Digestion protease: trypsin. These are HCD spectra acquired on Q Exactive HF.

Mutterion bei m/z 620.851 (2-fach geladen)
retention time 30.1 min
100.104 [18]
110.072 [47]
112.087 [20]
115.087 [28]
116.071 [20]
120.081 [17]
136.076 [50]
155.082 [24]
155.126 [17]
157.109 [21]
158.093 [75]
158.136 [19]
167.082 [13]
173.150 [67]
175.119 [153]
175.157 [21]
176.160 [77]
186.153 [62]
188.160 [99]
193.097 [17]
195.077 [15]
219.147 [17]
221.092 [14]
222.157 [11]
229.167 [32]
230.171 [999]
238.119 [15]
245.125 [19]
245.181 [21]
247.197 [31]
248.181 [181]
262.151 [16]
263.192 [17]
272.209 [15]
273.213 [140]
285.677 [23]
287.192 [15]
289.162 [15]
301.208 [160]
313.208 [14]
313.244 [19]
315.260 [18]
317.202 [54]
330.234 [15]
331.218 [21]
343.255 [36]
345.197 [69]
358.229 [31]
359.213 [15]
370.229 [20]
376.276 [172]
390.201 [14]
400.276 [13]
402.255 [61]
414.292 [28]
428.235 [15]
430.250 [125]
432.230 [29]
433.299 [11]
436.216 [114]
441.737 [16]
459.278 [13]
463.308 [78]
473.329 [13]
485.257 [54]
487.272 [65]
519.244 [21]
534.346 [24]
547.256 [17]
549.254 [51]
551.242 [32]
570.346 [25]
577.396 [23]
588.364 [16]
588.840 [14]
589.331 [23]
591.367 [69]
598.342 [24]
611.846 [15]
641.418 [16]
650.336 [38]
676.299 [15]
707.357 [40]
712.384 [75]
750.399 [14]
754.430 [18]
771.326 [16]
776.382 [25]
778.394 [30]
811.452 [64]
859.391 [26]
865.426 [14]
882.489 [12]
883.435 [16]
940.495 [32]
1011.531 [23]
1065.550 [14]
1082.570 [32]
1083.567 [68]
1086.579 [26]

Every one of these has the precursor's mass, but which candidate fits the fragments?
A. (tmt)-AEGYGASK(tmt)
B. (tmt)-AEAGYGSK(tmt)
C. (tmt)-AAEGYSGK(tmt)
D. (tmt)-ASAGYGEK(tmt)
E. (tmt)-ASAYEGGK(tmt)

(tmt)-AEGYGASK(tmt), labeled A.

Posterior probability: 0.99
Ion assignments: immonium Y at 136.076 | tag ion at 230.171 | a1 at 273.213 | b1 at 301.208 | y1 at 376.276 | a2 at 402.255 | b2 at 430.250 | a3 at 459.278 | y2 at 463.308 | b3 at 487.272 | y3 at 534.346 | y4 at 591.367 | parent-H2O²⁺ at 611.846 | b4 at 650.336 | b5 at 707.357 | a6 at 750.399 | y5 at 754.430 | b6 at 778.394 | y6 at 811.452 | b7 at 865.426 | y7 at 940.495